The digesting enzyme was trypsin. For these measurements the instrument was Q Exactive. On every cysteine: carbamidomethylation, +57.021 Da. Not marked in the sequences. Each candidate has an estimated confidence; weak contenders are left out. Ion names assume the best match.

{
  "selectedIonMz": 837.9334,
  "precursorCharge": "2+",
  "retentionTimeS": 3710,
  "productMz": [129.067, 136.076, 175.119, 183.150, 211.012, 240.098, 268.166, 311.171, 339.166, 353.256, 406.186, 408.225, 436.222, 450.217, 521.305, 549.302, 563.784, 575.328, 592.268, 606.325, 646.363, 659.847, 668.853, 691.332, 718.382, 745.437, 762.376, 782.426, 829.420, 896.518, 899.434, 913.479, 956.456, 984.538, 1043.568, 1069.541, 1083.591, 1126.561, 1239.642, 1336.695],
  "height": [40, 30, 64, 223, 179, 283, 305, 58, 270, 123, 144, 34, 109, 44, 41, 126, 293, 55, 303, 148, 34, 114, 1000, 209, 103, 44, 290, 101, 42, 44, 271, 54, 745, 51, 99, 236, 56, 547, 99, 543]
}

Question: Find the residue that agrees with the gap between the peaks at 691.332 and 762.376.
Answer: Gap of 71.044 observed, consistent with residue mass 71.037 for alanine (A).

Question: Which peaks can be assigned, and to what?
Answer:
m/z 668.853: y12²⁺
m/z 956.456: y8
m/z 1126.561: y10
m/z 1336.695: y12
m/z 268.166: int. PLG
m/z 592.268: y4
m/z 563.784: y10²⁺
m/z 762.376: y6
m/z 240.098: b2
m/z 899.434: y7
m/z 339.166: b3
m/z 1069.541: y9
m/z 691.332: y5
m/z 606.325: b6
m/z 406.186: y3
m/z 549.302: b5
m/z 436.222: b4
m/z 718.382: y13²⁺
m/z 782.426: y14²⁺
m/z 1239.642: y11
m/z 175.119: y1
m/z 311.171: a3
m/z 1083.591: b11
m/z 575.328: int. PLGLGH
m/z 913.479: b9
m/z 984.538: b10
m/z 450.217: y7²⁺
m/z 829.420: precursor-NH3²⁺
m/z 521.305: a5
m/z 408.225: a4

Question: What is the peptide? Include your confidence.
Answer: [Gln->pyro-Glu]-QQVPLGLGHAVWCAR
Posterior probability: 0.99